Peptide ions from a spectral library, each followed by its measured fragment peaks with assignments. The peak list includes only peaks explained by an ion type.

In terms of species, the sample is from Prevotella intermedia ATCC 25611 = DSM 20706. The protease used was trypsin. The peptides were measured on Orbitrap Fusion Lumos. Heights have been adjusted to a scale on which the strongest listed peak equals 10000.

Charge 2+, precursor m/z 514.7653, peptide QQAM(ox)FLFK
84.04, 3501 immonium Q-NH3;
84.08, 2389 immonium K-NH3;
86.10, 2866 immonium L/I;
101.07, 2329 a1;
120.08, 6851 immonium F;
129.10, 5801 y1-H2O;
130.09, 5146 y1-NH3;
147.11, 10000 y1;
219.08, 1533 int AM(ox);
239.11, 1976 b2-H2O;
240.10, 5771 b2-NH3;
261.16, 1003 int FL;
276.17, 1262 y2-H2O;
294.18, 9258 y2;
311.13, 4419 b3-NH3;
366.15, 1801 int AM(ox)F;
407.27, 2725 y3;
457.19, 1506 b4-H2O;
458.17, 3906 b4-NH3;
505.76, 3318 prec-H2O++;
506.26, 3735 prec-H2O++ iso1;
554.33, 3940 y4;
604.25, 3425 b5-H2O;
637.37, 1268 y5-CH4SO;
701.37, 1699 y5;
708.41, 4001 y6-CH4SO;
717.34, 2058 b6-H2O;
772.41, 3972 y6
Certainty: high

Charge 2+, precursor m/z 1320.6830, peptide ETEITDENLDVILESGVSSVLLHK
129.10, 1337 y1-H2O;
213.09, 2812 b2-H2O;
231.10, 3203 b2;
243.13, 1349 int EI;
245.08, 1752 int DE;
266.16, 3083 y2-H2O;
284.17, 6348 y2;
342.13, 8662 b3-H2O;
343.16, 1718 int NLD;
359.12, 1376 int DEN;
360.14, 10000 b3;
397.25, 2600 y3;
460.17, 1755 int TDEN;
472.20, 1572 int DENL;
473.22, 1992 b4;
510.34, 6025 y4;
556.26, 2428 b5-H2O;
671.29, 1404 b6-H2O;
783.47, 4282 y7;
818.34, 1674 b7;
939.56, 2352 y9;
1026.60, 6831 y10;
1155.64, 5332 y11;
1268.72, 7500 y12;
1381.81, 6016 y13;
1480.88, 2852 y14;
1595.90, 4194 y15;
1596.90, 4465 y15 iso1;
1708.98, 1661 y16;
1823.01, 1539 y17
Certainty: high